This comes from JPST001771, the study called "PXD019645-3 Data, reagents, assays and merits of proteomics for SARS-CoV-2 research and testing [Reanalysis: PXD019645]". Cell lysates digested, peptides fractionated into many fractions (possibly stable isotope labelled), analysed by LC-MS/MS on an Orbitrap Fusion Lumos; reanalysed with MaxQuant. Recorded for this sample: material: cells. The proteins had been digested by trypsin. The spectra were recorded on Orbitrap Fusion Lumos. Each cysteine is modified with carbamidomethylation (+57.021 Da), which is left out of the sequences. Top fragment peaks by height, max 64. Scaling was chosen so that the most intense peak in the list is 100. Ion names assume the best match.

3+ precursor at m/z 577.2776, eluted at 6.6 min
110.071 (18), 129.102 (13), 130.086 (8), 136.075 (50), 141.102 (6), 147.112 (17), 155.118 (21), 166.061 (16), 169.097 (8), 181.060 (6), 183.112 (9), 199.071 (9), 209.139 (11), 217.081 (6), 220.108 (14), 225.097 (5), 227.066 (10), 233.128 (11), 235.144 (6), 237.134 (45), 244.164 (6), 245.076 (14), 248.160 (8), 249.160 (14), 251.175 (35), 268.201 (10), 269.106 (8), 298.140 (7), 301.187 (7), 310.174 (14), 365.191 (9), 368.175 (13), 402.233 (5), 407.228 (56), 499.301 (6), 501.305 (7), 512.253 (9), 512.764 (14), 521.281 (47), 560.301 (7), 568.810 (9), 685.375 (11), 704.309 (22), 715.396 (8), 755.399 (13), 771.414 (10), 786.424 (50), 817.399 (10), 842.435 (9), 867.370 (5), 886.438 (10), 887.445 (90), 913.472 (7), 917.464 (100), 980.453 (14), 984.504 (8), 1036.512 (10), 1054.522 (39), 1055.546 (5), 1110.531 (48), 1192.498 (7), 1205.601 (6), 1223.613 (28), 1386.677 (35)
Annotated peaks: y1 147.112, y2 310.174, y3 407.228, y6 771.414, y7 886.438, y8^2 512.253, y9 1110.531, y10 1223.613, y11 1386.677, b2 245.076, y1-H2O 129.102, y1-NH3 130.086, y10-H2O 1205.601, b2-H2O 227.066, b10-H2O 1192.498, a2 217.081, int HNI 365.191, Imm-H 110.071, Imm-Y 136.075
Top hit: EDVYLSHDHNIPYK (secure, 99%)
Chemical formula: C78H112N20O25
Calculated monoisotopic mass: 1728.8107 Da
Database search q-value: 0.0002
Observed mass: 1728.811 Da